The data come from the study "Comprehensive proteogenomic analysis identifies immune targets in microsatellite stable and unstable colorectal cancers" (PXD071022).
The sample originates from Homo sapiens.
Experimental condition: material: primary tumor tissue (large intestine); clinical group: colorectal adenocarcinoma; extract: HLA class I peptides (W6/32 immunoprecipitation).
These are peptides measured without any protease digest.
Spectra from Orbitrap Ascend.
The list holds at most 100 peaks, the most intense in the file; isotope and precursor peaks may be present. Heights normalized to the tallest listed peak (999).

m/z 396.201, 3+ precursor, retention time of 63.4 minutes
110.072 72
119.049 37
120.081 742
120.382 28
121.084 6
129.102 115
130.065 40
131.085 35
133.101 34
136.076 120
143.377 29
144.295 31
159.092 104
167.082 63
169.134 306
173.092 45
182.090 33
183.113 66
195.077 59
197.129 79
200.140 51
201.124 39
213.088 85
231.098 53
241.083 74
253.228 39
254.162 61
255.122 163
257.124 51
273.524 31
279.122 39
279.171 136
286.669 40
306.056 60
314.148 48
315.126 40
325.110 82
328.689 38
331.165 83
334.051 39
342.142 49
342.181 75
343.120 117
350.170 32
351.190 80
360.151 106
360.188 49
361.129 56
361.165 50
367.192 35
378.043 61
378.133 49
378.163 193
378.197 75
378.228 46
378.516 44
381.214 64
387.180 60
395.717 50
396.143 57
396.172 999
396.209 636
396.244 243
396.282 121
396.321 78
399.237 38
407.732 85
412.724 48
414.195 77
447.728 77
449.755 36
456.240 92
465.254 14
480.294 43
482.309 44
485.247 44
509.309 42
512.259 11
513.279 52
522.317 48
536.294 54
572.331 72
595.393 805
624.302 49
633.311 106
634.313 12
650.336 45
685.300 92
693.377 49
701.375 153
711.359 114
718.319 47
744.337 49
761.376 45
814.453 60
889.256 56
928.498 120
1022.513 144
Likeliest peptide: EENLERHFL, near certain
Modified residues: none; Calculated monoisotopic mass: 1185.5778 Da; Backbone bonds with an ion: 5 of 8; Protein's organism: Homo sapiens; Precursor neutral mass: 1185.581 Da; Order taken from the database: R6-H7, F8-L9
Peak labels: immonium F at 120.081; y5 at 701.375; y2 at 279.171; y7 at 928.498; y7-NH3++ at 456.240; y6++ at 407.732; y5++ at 351.190; y5-H2O++ at 342.181; b2-H2O at 241.083; immonium H at 110.072; y4 at 572.331; y6 at 814.453; LERH internal at 536.294; a2 at 231.098; NLER internal at 513.279; y4++ at 286.669; LER internal at 399.237; immonium F isotope at 121.084